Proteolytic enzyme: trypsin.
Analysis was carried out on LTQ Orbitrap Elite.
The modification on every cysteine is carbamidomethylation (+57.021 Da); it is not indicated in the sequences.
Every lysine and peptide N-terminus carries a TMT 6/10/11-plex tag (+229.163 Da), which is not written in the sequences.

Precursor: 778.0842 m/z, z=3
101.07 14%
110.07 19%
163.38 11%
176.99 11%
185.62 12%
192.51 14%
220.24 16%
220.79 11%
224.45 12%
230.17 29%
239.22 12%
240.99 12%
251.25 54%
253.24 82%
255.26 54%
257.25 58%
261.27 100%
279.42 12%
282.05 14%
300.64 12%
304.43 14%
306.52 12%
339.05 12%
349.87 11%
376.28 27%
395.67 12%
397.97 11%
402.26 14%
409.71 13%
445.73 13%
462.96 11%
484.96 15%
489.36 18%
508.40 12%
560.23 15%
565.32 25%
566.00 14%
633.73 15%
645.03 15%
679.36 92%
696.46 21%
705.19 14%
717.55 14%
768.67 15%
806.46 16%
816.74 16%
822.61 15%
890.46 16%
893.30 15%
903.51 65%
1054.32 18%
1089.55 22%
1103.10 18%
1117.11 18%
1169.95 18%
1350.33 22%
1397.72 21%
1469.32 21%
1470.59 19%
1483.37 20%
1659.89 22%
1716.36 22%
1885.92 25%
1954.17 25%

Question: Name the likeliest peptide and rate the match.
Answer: ATYNPNISPQNPGEMLK
Probability: 99%
Alternatives: none in contention

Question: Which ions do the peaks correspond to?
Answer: 101.07: immonium Q, 230.17: cleaved tag, 376.28: y(1), 402.26: b(2), 489.36: y(2), 565.32: b(3), 679.36: b(4), 806.46: y(5), 890.46: b(6), 903.51: y(6)

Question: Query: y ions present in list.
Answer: y1, y2, y5 and y6.

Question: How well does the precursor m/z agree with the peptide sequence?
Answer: That is an error of +0.4 ppm, since the calculated m/z is 778.0839.

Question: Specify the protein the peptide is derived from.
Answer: Glucosamine 6-phosphate N-acetyltransferase (MGAL_10B022082, A0A8B6DQR7), residues 33 to 49.

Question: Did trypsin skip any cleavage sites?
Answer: It has none.